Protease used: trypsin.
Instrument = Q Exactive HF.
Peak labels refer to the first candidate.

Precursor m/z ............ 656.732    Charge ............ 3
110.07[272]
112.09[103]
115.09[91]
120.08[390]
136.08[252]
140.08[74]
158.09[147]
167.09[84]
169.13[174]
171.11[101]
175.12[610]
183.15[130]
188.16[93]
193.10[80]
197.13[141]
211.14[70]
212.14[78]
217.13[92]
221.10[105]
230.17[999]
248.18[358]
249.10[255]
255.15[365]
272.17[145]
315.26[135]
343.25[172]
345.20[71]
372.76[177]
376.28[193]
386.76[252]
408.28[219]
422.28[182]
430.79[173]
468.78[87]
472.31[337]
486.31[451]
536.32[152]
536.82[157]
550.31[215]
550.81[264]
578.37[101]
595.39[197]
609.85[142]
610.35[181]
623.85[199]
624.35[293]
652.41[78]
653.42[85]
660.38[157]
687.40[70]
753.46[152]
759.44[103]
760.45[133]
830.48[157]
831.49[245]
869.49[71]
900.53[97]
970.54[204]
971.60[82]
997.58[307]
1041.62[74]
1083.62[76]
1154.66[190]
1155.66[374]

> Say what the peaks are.
m/z 112.09: imm R-NH3
m/z 120.08: imm F
m/z 158.09: y1-NH3+
m/z 175.12: y1+
m/z 230.17: intact tag
m/z 386.76: b3++
m/z 422.28: b4++
m/z 486.31: b5++
m/z 578.37: y5-NH3+
m/z 595.39: y5+
m/z 687.40: b9++
m/z 753.46: y7+
m/z 900.53: y8+
m/z 971.60: b5+
m/z 997.58: y9+

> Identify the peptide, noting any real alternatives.
* (tmt)-K(tmt)GQAQPFGTPPLLR: 0.99
Further peaks fit a co-eluting peptide: (tmt)-LTSEVAPLPR, charge 2, m/z 656.40; its peaks: y2+ 272.17, y6+ 652.41, b4+ 660.38, b5+ 759.44, b6+ 830.48